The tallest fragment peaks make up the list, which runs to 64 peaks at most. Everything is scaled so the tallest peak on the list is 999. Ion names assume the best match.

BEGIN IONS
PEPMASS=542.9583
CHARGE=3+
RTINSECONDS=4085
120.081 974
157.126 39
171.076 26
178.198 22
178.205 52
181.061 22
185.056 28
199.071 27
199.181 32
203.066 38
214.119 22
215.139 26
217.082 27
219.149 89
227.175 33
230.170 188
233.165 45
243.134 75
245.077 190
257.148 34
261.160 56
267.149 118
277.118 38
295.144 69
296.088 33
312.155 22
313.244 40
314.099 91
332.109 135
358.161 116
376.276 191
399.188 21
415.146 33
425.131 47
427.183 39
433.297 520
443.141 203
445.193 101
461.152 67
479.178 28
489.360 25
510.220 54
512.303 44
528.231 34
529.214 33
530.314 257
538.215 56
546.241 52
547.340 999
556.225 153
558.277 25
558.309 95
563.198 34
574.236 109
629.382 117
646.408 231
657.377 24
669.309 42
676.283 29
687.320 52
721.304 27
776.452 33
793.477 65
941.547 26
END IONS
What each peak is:
y1	376.276
y2	433.297
y3	547.340
y4	646.408
y5	793.477
b2	217.082
b3	332.109
b4	461.152
b5	574.236
b6	687.320
y3-NH3	530.314
y4-NH3	629.382
y5-NH3	776.452
b2-H2O	199.071
b3-H2O	314.099
b4-H2O	443.141
b5-H2O	556.225
b6-H2O	669.309
a5	546.241
SD-H2O internal	185.056
LI-CO internal	199.181
SD internal	203.066
VN internal	214.119
EL-CO internal	215.139
LI internal	227.175
IF-CO internal	233.165
EL internal	243.134
DE internal	245.077
IF internal	261.160
FF-CO internal	267.149
FF internal	295.144
DEL internal	358.161
SDEL internal	445.193
immonium F	120.081
cleaved tag	230.170
Top candidate: ESDELIFFVNGK[+229.1629]
Match confidence: very strong
PTMs: a TMT 6/10/11-plex tag on K12 | Monoisotopic mass: 1625.8504 Da | Error: +1.7 ppm | Share of listed intensity explained: 83% | Bond coverage: 10 of 11 | Measured neutral mass: 1625.853 Da

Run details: Sample: Mus musculus. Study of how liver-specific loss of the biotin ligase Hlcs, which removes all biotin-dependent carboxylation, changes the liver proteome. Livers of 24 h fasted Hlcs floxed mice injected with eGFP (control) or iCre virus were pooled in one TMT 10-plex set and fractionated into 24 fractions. Sample conditions: run type: fraction series; material: liver; genotype: Hlcs floxed; time: 24 h fasted; tmt mix: eGFP-injected control and iCre-injected Hlcs liver knockout; fraction: 15. The sample was digested using trypsin. Tandem mass spectra were obtained on Orbitrap Fusion Lumos by means of HCD fragmentation.